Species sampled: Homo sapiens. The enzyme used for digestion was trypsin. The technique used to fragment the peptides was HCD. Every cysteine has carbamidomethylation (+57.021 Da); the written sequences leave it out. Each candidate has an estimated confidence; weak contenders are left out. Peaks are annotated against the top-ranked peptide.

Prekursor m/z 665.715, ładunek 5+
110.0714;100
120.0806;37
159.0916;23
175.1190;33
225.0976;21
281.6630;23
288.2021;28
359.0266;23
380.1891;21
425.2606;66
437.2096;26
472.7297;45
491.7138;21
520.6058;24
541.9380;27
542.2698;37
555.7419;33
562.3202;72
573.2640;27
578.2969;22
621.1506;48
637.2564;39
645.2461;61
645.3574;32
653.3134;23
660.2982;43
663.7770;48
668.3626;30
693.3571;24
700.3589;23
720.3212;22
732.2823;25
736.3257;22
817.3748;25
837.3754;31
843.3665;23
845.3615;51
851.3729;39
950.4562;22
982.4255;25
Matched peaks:
y1: 175.1190
y2: 288.2021
y3: 425.2606
y4: 562.3202
y4 2+: 281.6630
y5: 693.3571
y10 2+: 700.3589
y12 3+: 541.9380
b5: 645.2461
b6: 732.2823
b7: 845.3615
b8: 982.4255
b8 2+: 491.7138
b9 2+: 555.7419
b11 2+: 663.7770
b12 2+: 720.3212
b14 2+: 851.3729
y10-CH4SO 2+: 668.3626
SH internal: 225.0976
immonium H: 110.0714
immonium F: 120.0806
immonium W: 159.0916
y12 3+ isotope: 542.2698
Best match: ERDEDSLHQTDLFDSHM(+15.99)LWFLMHHLR - 0.55; else ERDEDSLHQTDLFDSHMLWFLM(+15.99)HHLR - 0.30
The peaks do not settle the modification site.
Source protein: DDB1- and CUL4-associated factor 8 (DCAF8, Q5TAQ9)
Position in protein: 528-553